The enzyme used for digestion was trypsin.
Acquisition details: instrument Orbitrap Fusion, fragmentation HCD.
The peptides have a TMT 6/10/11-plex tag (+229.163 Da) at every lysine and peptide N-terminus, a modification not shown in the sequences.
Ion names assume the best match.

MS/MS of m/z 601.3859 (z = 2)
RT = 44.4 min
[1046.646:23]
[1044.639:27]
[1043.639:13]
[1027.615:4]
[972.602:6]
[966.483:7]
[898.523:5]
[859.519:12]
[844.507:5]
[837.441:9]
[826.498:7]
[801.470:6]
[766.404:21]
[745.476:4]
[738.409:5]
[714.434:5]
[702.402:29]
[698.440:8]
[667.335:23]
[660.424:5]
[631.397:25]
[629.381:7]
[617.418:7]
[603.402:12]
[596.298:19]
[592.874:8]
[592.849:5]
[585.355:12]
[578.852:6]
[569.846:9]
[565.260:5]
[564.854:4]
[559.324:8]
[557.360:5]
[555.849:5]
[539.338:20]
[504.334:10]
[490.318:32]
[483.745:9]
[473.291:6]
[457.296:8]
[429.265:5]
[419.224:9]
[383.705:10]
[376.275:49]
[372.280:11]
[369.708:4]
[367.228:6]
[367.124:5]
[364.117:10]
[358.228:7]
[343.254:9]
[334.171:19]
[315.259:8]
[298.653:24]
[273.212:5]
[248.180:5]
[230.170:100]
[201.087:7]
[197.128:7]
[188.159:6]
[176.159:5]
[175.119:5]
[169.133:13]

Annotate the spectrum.
* 230.17 = tag ion
* 358.23 = b1
* 376.28 = y1
* 429.27 = b2
* 473.29 = y2-NH3
* 490.32 = y2
* 592.87 = precursor-NH3++
* 603.40 = y3
* 660.42 = y4
* 826.50 = b6

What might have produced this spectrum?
{"QALGLNK": "firm, 99%"}

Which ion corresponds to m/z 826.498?
m/z 826.498 represents b6, namely the first 6 residues (QALGLN), charge 1+.

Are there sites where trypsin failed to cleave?
Count: 0.